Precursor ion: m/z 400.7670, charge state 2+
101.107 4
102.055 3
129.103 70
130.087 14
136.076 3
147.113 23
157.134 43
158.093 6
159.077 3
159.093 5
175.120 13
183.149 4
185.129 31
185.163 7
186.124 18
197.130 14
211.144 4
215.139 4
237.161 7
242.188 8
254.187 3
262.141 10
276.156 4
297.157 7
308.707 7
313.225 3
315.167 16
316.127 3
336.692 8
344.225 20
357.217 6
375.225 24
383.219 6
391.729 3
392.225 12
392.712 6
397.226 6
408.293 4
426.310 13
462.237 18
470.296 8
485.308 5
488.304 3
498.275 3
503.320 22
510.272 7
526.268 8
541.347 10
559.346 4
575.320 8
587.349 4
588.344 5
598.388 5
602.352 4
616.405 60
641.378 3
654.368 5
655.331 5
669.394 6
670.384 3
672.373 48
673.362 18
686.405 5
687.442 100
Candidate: IALKLDK
Conf.: 0.90
Calculated monoisotopic mass: 799.5167 Da | Precursor mass error: +3.4 ppm | Explained intensity: 58% | Backbone bonds with an ion: 6 of 6 | Neutral mass: 799.519 Da | Order not fixed by the main ion series: none
Assignments:
y6	687.44
y1-H2O	129.10
y5	616.41
a2	157.13
b2	185.13
y3	375.23
y1	147.11
y4	503.32
y6^2+	344.23
y1-NH3	130.09
b4	426.31
y2	262.14
internal LK	242.19
internal LKLD	470.30
y5^2+	308.71
y3-H2O	357.22
y4-H2O	485.31
imm(K)	101.11
internal ALK	313.23

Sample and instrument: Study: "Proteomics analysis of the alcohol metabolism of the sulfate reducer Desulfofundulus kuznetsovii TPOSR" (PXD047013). Species sampled: Desulfofundulus sp. TPOSR. Conditions of this sample: strain: TPOSR (DSM 110707); genome: GCF_011393055.1; material: cells; treatment: lactate (20 mM) as electron donor; time: mid-exponential phase. Protease for the digest: trypsin. Tandem mass spectra were obtained on Orbitrap Exploris 480 by means of HCD fragmentation.